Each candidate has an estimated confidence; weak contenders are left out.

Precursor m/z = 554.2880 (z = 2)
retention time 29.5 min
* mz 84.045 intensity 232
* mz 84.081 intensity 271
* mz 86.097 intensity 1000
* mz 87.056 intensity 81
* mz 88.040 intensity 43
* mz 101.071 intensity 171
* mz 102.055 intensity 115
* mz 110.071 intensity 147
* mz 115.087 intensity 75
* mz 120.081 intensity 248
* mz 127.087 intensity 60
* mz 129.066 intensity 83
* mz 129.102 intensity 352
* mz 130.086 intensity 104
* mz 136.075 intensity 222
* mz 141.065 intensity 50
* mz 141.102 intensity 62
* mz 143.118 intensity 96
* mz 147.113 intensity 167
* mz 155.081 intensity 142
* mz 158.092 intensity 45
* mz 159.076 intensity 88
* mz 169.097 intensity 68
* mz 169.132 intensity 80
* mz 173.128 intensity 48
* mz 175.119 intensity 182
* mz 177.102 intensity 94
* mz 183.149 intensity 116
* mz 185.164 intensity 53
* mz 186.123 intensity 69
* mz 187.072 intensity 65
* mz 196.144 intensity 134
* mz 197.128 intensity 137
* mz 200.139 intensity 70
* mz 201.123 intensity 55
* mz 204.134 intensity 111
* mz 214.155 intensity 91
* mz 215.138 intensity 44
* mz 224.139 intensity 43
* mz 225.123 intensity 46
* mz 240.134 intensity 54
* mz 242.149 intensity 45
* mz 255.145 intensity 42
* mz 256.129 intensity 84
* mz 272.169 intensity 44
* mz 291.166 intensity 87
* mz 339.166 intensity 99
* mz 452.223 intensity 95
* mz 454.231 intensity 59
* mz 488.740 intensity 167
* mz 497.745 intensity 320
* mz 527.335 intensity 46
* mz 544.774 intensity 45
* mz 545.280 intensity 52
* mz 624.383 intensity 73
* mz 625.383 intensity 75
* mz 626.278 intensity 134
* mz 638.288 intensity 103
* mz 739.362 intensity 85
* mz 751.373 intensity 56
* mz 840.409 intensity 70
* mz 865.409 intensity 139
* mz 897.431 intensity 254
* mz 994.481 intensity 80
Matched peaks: 147.113: y1 +K; 204.134: y2 +G; 291.166: y3 +S; 454.231: y4 +Y; 626.278: y5 +D[+57.0215]; 739.362: y6 +I; 840.409: y7 +T; 897.431: y8 +G; 994.481: y9 +P; 497.745: y9++; 129.102: y1-H2O; 130.086: y1-NH3; 186.123: y2-H2O; 488.740: y9-H2O++; 183.149: a2; 545.280: p-H2O++; 256.129: int PGT; 84.081: Imm-K-NH3; 86.097: Imm-L/I; 136.075: Imm-Y
Suggested sequence: LPGTID[+57.0215]YSGK [fairly high]
Modifications: carbamidomethylation on D6 | Calculated monoisotopic mass: 1106.5608 Da | Precursor error: +0.6 ppm | Order not shown by the fragments: none

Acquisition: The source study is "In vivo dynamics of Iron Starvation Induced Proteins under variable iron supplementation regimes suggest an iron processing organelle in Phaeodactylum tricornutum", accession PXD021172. The biological source of the sample is Phaeodactylum tricornutum. Experimental condition: material: cells. The protease used was trypsin. The spectra were recorded on Q Exactive Plus.